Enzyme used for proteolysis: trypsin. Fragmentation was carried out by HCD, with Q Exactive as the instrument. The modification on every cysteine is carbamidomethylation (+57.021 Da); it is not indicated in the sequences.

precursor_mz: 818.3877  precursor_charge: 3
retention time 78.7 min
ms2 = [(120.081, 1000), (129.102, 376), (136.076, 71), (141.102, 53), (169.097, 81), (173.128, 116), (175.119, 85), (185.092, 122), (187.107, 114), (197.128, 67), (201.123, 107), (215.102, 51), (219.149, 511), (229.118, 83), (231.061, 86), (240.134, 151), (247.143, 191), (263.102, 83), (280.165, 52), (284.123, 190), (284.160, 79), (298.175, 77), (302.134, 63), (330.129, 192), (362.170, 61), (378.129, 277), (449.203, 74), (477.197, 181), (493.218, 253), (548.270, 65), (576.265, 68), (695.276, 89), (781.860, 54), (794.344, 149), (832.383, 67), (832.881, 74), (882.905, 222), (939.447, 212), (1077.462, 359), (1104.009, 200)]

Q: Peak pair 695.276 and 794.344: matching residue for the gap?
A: Subtraction gives 99.068, which matches the residue mass of valine (V) (99.068).

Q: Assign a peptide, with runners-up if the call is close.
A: VFDDVITTVEEKPADVSDACSR
Chance of being right: 0.99
Alternative assignments: none

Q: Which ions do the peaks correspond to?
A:
120.08,immonium F
141.10,internal-PA-CO
169.10,internal-PA
173.13,internal-TV-CO
175.12,y1+
187.11,internal-VS
201.12,internal-TV
215.10,internal-DV
219.15,a2+
229.12,internal-VE
231.06,internal-DD
247.14,b2+
263.10,internal-FD
284.12,internal-PAD
302.13,internal-DVS
330.13,internal-DDV
362.17,b3+
378.13,internal-FDD
449.20,a4+
477.20,b4+
493.22,y4+
548.27,a5+
576.27,b5+
695.28,y6+
781.86,y14++
794.34,y7+
832.38,y15++
832.88,y15++ isotope
882.91,y16++
939.45,y17++
1077.46,y10+
1104.01,y20++

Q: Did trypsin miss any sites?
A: Zero.